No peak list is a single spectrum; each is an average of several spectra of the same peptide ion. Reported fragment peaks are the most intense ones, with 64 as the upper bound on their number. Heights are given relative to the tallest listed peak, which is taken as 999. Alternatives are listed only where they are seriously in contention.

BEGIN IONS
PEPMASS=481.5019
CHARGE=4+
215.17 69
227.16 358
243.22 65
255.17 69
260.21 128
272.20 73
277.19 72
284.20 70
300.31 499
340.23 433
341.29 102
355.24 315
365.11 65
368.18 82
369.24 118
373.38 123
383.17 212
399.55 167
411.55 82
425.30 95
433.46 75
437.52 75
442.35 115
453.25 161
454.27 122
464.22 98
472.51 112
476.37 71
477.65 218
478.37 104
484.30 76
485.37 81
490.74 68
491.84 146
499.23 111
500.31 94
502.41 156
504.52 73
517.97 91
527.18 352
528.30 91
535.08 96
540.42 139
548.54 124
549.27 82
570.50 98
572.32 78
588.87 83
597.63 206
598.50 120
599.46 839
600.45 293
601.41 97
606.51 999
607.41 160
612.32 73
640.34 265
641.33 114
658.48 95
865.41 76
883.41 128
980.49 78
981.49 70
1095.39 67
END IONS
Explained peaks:
m/z 260.21: y2
m/z 373.38: y3
m/z 502.41: y4
m/z 599.46: y5
m/z 300.31: y5 2+
m/z 527.18: b4
m/z 640.34: b5
m/z 883.41: b7
m/z 491.84: b8 2+
m/z 606.51: b10 2+
m/z 517.97: b13 3+
m/z 243.22: y2-NH3
m/z 355.24: y3-H2O
m/z 484.30: y4-H2O
m/z 485.37: y4-NH3
m/z 865.41: b7-H2O
m/z 499.23: a4
m/z 612.32: a5
m/z 442.35: b7 2+ or b11 3+
m/z 528.30: b4 13C
m/z 600.45: y5 13C
m/z 641.33: b5 13C
Putative peptide: E(-18.01)YDHIKDVNDLPELLK
How sure: secure
Modified residues: cyclisation to pyroglutamate on E1 | Share of listed intensity explained: 51% | Protein: Inorganic pyrophosphatase (ppa, P0A7A9) | Residues: 117-132

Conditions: Material from Escherichia coli was analysed. Fragmented by HCD. Expect fragment mass errors of up to 0.5 m/z.